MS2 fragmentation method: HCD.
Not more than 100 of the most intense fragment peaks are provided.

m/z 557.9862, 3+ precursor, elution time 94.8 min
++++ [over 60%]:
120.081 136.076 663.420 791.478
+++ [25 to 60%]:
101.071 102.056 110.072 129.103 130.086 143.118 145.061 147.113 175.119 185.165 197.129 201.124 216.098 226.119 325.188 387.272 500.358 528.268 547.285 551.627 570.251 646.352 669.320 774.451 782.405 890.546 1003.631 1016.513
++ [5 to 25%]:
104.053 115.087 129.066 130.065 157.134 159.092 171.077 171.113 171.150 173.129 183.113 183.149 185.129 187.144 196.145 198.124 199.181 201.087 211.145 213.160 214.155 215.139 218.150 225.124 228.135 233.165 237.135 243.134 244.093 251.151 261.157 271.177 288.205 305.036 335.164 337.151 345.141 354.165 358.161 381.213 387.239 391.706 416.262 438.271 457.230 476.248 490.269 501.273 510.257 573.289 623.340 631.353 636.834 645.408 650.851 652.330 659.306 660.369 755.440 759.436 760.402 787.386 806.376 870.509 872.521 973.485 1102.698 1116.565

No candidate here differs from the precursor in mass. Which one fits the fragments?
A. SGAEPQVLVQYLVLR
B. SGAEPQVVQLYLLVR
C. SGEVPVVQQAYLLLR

Option A.

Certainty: 99%
Labelled peaks:
791.478: y6
663.420: y5
136.076: imm(Y)
890.546: y7
669.320: b7
325.188: int(PQV)
500.358: y4
175.119: y1
387.272: y3
782.405: b8
101.071: imm(Q)
145.061: b2
570.251: b6
216.098: b3
1003.631: y8
774.451: y6-NH3
102.056: imm(E)
288.205: y2
345.141: b4
438.271: int(PQVL)
271.177: y2-NH3
1102.698: y9
755.440: y13-H2O(2+)